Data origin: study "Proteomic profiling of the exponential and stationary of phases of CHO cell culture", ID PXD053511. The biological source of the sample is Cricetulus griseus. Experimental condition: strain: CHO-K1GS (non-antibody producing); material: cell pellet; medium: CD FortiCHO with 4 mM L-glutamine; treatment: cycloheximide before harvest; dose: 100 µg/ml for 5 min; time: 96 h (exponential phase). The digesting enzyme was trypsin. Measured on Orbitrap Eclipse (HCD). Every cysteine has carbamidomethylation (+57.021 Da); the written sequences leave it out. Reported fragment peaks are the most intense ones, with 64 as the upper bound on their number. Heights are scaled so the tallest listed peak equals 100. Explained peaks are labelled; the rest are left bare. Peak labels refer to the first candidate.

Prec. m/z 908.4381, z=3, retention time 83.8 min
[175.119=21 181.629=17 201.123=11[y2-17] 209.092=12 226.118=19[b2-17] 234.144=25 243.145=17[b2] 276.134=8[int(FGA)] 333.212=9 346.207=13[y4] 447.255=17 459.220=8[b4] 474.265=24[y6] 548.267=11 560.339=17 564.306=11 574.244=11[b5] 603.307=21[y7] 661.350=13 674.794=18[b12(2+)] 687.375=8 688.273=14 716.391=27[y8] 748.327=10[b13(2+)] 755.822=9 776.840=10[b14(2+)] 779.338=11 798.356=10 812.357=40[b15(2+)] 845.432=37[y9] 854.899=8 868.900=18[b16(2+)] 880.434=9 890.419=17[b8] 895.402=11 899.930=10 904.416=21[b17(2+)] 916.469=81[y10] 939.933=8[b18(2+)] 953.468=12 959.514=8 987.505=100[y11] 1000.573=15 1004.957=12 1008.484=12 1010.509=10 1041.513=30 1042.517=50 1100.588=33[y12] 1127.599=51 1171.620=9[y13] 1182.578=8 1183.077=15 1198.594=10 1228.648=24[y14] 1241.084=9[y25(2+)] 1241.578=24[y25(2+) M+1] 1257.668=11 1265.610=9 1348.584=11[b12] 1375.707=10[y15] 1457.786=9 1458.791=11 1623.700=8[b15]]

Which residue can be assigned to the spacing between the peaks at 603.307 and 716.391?
For a gap of 113.084, the match is leucine or isoleucine (L/I), with residue mass 113.084.

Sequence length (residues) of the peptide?
Length: 27 residues.

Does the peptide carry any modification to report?
None to report.

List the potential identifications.
NKSEDSTKDDIDFGALAAEIEGAGAAK
ID confidence: firm
Probable second peptide in the scan: AGHQSAAASNLSGLSLQEAQQILNVSK/3 at m/z 908.14, with 234.144 -> y2, 333.212 -> y3, 447.255 -> y4, 560.339 -> y5, 895.402 -> b10, 1000.573 -> y9, 1008.484 -> b11, 1257.668 -> y11, 1265.610 -> b14, 1457.786 -> y13